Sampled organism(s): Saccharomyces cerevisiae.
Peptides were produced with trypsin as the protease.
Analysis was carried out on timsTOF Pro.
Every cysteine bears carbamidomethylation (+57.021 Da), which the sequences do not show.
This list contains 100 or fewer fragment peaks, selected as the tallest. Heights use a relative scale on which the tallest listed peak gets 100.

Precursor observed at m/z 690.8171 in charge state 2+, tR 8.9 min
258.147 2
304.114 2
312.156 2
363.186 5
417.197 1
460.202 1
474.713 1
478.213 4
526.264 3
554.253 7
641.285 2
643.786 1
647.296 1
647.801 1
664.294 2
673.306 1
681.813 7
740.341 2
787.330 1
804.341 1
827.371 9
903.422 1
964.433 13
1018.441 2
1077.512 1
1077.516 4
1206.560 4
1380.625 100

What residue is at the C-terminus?
K, lysine.

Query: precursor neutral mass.
1379.620 Da = 2 × (m/z − 1.00728).

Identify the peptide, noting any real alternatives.
SSELHSYVDSEK (almost certain, 99%)

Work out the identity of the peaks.
363.19 is y3; 478.21 is y4; 740.34 is y6; 827.37 is y7; 964.43 is y8; 1077.52 is y9; 1206.56 is y10; 647.30 is y11++; 304.11 is b3; 417.20 is b4; 554.25 is b5; 641.29 is b6; 804.34 is b7; 903.42 is b8; 1018.44 is b9; 258.15 is y2-H2O; 460.20 is y4-H2O; 681.81 is precursor-H2O++; 1380.63 is precursor; 647.80 is y11++ M+1

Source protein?
Lanosterol synthase ERG7 (ERG7, P38604), residues 638 to 649.

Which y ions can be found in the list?
y3, y4, y6, y7, y8, y9, y10 and y11.